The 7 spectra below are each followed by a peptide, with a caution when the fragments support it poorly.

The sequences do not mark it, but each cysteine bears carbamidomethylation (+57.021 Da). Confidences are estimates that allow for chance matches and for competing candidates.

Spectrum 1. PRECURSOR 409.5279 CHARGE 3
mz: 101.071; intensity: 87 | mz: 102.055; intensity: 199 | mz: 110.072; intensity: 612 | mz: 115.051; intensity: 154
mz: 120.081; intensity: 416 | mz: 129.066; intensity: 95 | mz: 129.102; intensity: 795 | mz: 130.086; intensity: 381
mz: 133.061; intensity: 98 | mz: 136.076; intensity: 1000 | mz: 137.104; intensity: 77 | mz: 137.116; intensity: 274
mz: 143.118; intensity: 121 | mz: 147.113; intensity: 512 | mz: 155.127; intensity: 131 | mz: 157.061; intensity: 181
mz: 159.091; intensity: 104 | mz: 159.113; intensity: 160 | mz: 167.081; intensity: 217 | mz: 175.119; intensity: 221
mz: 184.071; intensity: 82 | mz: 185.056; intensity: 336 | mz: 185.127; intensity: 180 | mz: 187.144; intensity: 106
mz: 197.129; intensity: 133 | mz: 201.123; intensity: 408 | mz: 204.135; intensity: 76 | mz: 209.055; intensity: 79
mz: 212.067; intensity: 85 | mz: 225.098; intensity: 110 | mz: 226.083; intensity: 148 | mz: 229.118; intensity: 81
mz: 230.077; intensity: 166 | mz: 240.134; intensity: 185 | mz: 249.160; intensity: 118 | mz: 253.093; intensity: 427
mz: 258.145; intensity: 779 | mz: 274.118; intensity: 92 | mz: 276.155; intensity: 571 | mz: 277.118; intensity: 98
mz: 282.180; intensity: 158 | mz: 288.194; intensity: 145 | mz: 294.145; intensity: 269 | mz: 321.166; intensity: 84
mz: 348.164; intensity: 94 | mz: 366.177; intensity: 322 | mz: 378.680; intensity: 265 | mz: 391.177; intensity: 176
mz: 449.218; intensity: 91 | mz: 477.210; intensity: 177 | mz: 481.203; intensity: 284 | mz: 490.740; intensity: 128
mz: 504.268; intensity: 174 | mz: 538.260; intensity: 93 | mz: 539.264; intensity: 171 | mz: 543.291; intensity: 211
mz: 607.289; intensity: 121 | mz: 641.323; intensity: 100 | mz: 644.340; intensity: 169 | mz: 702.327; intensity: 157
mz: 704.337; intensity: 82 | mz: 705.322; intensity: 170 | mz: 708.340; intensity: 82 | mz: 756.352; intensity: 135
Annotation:
- y1, 147.113
- y2, 276.155
- y4, 504.268
- y5, 641.323
- y5++, 321.166
- y6, 756.352
- y6++, 378.680
- b2, 230.077
- y1-H2O, 129.102
- y1-NH3, 130.086
- y2-H2O, 258.145
- y8-NH3++, 490.740
- b2-H2O, 212.067
- internal-IDH, 366.177
- internal-DHID, 481.203
- Q immonium, 101.071
- E immonium, 102.055
- H immonium, 110.072
Peptide: NN(+0.98)QIDHIDEK [65%]; N(+0.98)NQIDHIDEK [30%]
From protein: Lumican (LUM, P51884)
Location: 75-84
Neutral mass: 1225.562 Da

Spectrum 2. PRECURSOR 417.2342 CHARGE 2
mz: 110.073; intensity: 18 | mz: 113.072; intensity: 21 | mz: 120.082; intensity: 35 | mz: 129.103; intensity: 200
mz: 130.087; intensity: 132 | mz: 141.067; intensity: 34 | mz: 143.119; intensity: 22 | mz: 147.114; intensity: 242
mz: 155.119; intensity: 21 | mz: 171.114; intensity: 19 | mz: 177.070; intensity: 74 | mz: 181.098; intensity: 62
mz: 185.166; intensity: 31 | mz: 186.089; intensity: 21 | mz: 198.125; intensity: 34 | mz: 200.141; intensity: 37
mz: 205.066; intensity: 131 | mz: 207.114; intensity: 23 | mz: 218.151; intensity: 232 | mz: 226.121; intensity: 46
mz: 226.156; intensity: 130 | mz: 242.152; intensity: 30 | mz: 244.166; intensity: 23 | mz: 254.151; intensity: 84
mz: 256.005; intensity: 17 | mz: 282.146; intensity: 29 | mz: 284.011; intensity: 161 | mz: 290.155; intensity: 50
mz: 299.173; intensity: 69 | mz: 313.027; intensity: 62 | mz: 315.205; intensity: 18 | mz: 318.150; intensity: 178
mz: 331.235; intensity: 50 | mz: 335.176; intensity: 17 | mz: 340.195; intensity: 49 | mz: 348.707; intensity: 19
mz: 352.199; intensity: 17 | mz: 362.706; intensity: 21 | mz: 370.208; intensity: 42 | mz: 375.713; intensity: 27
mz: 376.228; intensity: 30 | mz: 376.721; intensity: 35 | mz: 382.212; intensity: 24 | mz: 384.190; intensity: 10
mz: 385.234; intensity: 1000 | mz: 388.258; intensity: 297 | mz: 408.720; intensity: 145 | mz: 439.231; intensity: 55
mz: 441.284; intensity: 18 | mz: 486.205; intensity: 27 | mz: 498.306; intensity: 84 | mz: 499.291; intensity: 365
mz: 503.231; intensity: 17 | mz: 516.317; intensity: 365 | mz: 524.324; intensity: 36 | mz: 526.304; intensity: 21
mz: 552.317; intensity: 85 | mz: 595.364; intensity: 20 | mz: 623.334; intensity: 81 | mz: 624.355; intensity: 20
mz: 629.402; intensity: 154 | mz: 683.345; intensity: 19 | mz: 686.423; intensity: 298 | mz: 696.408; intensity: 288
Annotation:
- y1, 147.114
- y2, 218.151
- y3, 331.235
- y4, 388.258
- y5, 516.317
- y6, 629.402
- y6++, 315.205
- y7, 686.423
- b2, 205.066
- b3, 318.150
- b5, 503.231
- y1-H2O, 129.103
- y1-NH3, 130.087
- y2-H2O, 200.141
- y5-NH3, 499.291
- b2-CH4SO, 141.067
- b3-CH4SO, 254.151
- b4-CH4SO, 382.212
- b5-CH4SO, 439.231
- b5-NH3, 486.205
- b6-CH4SO, 552.317
- a2, 177.070
- a3, 290.155
- p-CH4SO++, 385.234
- p-NH3++, 408.720
- internal-GI-CO, 143.119
- internal-GI, 171.114
- internal-QG, 186.089
- internal-IQ, 242.152
- internal-GIQ, 299.173
- internal-QGLA, 370.208
Peptide: M(+15.99)GIQGLAK [99%]
Explained intensity: 75%
From protein: Flap endonuclease 1 (FEN1, P39748)
Location: 1-8
Neutral mass: 832.454 Da

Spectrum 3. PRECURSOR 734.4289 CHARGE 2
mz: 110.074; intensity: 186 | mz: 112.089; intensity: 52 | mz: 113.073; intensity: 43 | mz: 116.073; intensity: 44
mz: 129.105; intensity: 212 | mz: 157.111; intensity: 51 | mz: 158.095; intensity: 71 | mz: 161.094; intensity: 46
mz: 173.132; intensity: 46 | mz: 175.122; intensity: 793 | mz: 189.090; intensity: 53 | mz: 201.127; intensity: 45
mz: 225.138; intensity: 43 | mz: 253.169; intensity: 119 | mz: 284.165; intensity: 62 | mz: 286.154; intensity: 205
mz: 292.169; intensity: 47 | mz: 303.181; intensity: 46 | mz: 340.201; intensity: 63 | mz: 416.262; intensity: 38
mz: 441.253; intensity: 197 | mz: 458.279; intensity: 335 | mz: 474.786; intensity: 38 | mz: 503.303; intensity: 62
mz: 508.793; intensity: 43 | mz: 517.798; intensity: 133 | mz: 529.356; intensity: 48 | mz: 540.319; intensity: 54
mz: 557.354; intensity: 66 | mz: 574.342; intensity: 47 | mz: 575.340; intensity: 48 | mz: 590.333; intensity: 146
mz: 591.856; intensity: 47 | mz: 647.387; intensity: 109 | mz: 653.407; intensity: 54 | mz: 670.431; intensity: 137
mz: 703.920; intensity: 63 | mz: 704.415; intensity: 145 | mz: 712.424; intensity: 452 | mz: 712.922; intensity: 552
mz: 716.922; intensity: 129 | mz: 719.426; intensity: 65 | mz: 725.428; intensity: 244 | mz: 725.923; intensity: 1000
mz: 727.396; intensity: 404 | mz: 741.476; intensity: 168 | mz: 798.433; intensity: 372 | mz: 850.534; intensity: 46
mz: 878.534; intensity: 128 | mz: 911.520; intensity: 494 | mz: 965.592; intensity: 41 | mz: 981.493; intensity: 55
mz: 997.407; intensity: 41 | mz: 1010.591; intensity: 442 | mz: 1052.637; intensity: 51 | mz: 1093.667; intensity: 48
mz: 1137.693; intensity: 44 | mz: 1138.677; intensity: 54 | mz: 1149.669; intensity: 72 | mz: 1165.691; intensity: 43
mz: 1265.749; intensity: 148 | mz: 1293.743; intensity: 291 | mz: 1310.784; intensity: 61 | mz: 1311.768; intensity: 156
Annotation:
- y1, 175.122
- y2, 303.181
- y3, 416.262
- y4, 503.303
- y5, 590.333
- y6, 727.396
- y7, 798.433
- y8, 911.520
- y9, 1010.591
- b2, 189.090
- b4, 458.279
- b5, 557.354
- b6, 670.431
- b7, 741.476
- b8, 878.534
- b11, 1165.691
- b12, 1293.743
- b12++, 647.387
- y1-H2O, 157.111
- y1-NH3, 158.095
- y2-NH3, 286.154
- y10-NH3, 1149.669
- y10-NH3++, 575.340
- b3-H2O, 284.165
- b4-NH3, 441.253
- b5-NH3, 540.319
- b6-NH3, 653.407
- b10-H2O++, 517.798
- b11-H2O++, 574.342
- a2, 161.094
- a5, 529.356
- a8, 850.534
- a11, 1137.693
- a12, 1265.749
- p-H2O++, 725.428
- p-NH3++, 725.923
- internal-SL-CO, 173.132
- internal-SL, 201.127
- H immonium, 110.074
- R-NH3 immonium, 112.089
Peptide: TSLRVIAHSSIQR [99%]
Explained intensity: 73%
From protein: Alpha-N-acetylgalactosaminide alpha-2,6-sialyltransferase 5 (ST6GALNAC5, Q9BVH7)
Location: 139-151
Neutral mass: 1466.843 Da

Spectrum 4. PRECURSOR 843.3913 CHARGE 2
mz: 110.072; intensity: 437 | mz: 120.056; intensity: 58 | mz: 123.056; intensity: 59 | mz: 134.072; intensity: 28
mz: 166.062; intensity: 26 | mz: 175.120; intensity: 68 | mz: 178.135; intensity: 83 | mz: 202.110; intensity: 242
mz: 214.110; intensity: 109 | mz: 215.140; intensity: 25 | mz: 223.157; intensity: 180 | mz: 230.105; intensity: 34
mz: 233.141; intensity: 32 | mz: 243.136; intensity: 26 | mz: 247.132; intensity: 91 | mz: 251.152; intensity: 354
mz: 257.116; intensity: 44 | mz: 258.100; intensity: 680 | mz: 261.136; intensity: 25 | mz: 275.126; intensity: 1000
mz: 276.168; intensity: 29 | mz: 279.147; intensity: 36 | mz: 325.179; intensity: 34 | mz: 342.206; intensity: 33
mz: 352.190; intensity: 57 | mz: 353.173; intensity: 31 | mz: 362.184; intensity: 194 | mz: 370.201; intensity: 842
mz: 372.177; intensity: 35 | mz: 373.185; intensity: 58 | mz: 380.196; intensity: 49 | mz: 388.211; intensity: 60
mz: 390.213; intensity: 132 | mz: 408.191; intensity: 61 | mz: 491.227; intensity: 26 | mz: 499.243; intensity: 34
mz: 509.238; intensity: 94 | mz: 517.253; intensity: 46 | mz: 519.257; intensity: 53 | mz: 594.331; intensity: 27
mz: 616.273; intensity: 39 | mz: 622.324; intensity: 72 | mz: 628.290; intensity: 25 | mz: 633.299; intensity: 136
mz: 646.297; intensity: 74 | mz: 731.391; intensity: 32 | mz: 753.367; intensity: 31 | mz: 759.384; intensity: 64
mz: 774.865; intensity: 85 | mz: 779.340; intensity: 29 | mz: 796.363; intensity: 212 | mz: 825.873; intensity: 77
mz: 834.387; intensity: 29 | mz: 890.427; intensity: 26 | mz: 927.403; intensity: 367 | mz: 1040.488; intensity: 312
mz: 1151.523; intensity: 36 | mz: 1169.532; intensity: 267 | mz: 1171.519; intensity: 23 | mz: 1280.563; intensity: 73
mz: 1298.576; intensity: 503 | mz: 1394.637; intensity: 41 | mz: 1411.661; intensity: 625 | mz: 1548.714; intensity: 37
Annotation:
- y1, 175.120
- y2, 276.168
- y3, 390.213
- y4, 519.257
- y5, 633.299
- y6, 796.363
- y7, 927.403
- y8, 1040.488
- y9, 1169.532
- y10, 1298.576
- y11, 1411.661
- y12, 1548.714
- y12++, 774.865
- b2, 275.126
- b3, 388.211
- b4, 517.253
- b5, 646.297
- b6, 759.384
- b6++, 380.196
- b7, 890.427
- y3-NH3, 373.185
- y5-NH3, 616.273
- y6-NH3, 779.340
- y9-H2O, 1151.523
- y10-H2O, 1280.563
- y11-NH3, 1394.637
- b2-H2O, 257.116
- b3-H2O, 370.201
- b4-H2O, 499.243
- b5-H2O, 628.290
- a2, 247.132
- a6, 731.391
- p-H2O++, 834.387
- internal-LE-CO, 215.140
- internal-HL-CO, 223.157
- internal-LE, 243.136
- internal-HL, 251.152
- internal-LEE, 372.177
- internal-HLEE, 509.238
- H immonium, 110.072
Peptide: HHLEEIMYNENTR [99%]
Explained intensity: 76%
From protein: GATOR1 complex protein NPRL3 (NPRL3, Q12980)
Location: 524-536
Neutral mass: 1684.768 Da

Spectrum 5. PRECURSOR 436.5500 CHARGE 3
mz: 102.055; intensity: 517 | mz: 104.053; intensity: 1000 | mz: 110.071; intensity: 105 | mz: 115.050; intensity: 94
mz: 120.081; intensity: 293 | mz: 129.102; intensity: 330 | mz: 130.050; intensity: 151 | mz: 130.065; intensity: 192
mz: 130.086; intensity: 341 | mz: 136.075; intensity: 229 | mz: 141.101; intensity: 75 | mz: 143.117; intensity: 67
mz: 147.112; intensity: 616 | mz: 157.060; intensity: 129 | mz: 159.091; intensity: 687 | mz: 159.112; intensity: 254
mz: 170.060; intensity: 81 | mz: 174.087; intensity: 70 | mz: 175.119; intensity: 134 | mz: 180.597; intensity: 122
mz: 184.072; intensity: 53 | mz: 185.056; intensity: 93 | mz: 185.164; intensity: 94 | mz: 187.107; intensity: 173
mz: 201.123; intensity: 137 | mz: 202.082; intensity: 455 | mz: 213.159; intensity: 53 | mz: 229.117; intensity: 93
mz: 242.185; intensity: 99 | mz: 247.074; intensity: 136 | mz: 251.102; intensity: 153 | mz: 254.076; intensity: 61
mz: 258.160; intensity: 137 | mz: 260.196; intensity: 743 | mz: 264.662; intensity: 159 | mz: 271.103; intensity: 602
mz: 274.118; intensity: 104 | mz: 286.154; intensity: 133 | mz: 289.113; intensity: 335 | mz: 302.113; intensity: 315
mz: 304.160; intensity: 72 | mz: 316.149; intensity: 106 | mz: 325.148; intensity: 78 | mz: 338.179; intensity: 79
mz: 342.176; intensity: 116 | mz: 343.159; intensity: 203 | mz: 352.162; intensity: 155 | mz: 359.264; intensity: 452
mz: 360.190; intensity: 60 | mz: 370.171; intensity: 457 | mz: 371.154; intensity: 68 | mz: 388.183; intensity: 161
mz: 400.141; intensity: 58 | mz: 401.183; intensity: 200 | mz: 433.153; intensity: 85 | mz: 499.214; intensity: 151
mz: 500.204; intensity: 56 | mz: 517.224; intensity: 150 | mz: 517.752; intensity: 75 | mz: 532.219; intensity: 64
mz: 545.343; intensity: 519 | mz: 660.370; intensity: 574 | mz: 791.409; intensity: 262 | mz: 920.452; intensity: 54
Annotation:
- y1, 147.112
- y2, 260.196
- y3, 359.264
- y4, 545.343
- y5, 660.370
- y6, 791.409
- y7, 920.452
- b2, 202.082
- b3, 289.113
- b4, 388.183
- b5, 517.224
- y1-H2O, 129.102
- y1-NH3, 130.086
- y2-H2O, 242.185
- y4-NH3++, 264.662
- b2-H2O, 184.072
- b2-NH3, 185.056
- b3-H2O, 271.103
- b4-H2O, 370.171
- b4-NH3, 371.154
- b5-H2O, 499.214
- a2, 174.087
- a4, 360.190
- internal-SV-CO, 159.112
- internal-VL-CO, 185.164
- internal-SV, 187.107
- internal-VE-CO, 201.123
- internal-VL, 213.159
- internal-VE, 229.117
- internal-MD, 247.074
- internal-WV-CO, 258.160
- internal-DW-CO, 274.118
- internal-WV, 286.154
- internal-DW, 302.113
- internal-SVE, 316.149
- internal-DWV, 401.183
- internal-MDW, 433.153
- internal-MDWV, 532.219
- E immonium, 102.055
- M immonium, 104.053
- W immonium, 159.091
Peptide: SNSVEMDWVLK [99%]
Explained intensity: 80%
From protein: Heterogeneous nuclear ribonucleoprotein H2 (HNRNPH2, P55795)
Location: 88-98
Neutral mass: 1306.628 Da

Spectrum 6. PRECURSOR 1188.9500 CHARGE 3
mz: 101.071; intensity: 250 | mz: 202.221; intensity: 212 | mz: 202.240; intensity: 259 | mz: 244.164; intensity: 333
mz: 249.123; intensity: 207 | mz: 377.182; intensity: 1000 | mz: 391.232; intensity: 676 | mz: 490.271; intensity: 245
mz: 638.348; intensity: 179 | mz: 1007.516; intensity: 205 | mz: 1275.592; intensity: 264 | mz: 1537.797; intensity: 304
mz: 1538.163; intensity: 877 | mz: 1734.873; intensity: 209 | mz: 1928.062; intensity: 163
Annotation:
- y2, 244.164
- y3, 391.232
- y11, 1275.592
- y28++, 1537.797
- b2, 249.123
- b3, 377.182
- b4, 490.271
- b9, 1007.516
- internal-PVVNVE, 638.348
- Q immonium, 101.071
Peptide: TFQIPGYTVPVVNVEVSPFTIEMSAFGYVFPK picked at isotope +1 [60%]
Neutral mass: 3563.828 Da (M+1 peak)

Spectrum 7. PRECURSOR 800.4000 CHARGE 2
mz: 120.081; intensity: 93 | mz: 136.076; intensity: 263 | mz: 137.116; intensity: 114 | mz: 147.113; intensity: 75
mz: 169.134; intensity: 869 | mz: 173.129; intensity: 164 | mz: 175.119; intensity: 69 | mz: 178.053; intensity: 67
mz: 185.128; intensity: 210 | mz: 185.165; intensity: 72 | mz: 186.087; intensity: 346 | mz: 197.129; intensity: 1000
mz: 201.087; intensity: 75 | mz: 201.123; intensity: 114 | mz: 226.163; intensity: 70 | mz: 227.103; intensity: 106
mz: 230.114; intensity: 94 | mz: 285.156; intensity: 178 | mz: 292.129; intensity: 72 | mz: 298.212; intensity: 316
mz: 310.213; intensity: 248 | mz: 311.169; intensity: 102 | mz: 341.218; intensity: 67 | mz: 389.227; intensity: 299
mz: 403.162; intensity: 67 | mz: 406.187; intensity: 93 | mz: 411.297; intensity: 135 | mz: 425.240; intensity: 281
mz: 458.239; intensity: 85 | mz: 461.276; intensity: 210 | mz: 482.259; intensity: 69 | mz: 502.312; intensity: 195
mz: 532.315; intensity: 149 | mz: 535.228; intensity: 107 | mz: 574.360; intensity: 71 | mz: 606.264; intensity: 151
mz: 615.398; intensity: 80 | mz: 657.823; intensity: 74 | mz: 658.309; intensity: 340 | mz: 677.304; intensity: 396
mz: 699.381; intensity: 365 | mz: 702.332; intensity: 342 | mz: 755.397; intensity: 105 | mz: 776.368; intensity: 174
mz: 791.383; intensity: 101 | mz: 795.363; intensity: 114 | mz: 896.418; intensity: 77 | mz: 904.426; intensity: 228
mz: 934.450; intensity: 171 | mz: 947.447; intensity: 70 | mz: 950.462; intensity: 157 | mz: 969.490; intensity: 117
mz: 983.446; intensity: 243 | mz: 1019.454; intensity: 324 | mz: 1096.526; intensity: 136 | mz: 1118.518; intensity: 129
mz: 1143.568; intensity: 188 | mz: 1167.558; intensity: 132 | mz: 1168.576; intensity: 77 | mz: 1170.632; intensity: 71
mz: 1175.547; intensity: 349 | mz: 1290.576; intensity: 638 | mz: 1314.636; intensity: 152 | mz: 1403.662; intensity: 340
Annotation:
- y1, 175.119
- y3, 406.187
- y4, 535.228
- y5, 606.264
- y6, 677.304
- y7, 776.368
- y8, 904.426
- y9, 1019.454
- y10, 1118.518
- y11, 1175.547
- y12, 1290.576
- y13, 1403.662
- y13++, 702.332
- b2, 197.129
- b3, 310.213
- b4, 425.240
- b5, 482.259
- a2, 169.134
- p-H2O++, 791.383
- internal-AE, 201.087
Peptide: PVLN(+0.98)GVDQVAAECAR [99%]
Explained intensity: 48%
From protein: Valine--tRNA ligase (VARS1, P26640)
Location: 1032-1046
Neutral mass: 1598.785 Da

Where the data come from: The sample comes from Homo sapiens. Protein digestion was performed with trypsin. Which fragmentation method? HCD.